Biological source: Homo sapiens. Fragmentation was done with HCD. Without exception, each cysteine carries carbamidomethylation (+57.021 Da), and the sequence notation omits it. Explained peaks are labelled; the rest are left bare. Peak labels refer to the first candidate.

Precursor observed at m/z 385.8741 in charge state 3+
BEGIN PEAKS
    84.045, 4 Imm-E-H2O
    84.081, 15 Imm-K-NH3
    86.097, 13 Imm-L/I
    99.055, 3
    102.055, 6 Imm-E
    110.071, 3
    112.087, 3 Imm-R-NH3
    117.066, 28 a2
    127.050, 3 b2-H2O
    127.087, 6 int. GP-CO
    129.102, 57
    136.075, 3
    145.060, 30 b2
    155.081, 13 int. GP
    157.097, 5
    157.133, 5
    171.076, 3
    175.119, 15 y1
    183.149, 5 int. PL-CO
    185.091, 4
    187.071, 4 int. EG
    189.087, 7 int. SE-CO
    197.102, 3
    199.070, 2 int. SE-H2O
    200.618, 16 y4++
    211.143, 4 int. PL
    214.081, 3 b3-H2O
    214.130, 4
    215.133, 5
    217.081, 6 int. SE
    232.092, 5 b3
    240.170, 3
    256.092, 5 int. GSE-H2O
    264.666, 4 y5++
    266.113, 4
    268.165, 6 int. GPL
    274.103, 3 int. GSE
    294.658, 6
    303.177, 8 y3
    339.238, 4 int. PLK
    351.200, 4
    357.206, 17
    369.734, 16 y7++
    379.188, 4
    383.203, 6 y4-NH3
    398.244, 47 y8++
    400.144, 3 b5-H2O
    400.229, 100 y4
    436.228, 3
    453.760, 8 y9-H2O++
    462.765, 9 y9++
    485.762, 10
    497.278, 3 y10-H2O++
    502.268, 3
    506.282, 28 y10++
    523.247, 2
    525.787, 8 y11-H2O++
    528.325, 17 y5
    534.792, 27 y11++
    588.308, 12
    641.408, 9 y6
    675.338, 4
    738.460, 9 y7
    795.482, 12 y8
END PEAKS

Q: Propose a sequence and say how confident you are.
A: SGSEGPLKPGAR
Posterior probability: 99%
Next best: none found

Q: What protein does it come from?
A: Collagen alpha-1(XVIII) chain (COL18A1, P39060), residues 1659 to 1670.

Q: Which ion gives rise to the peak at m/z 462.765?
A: Assignment for m/z 462.765: y9++, i.e. the last 9 residues (EGPLKPGAR), charge 2+.

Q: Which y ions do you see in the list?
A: y1, y3, y4, y5, y6, y7, y8, y9, y10 and y11.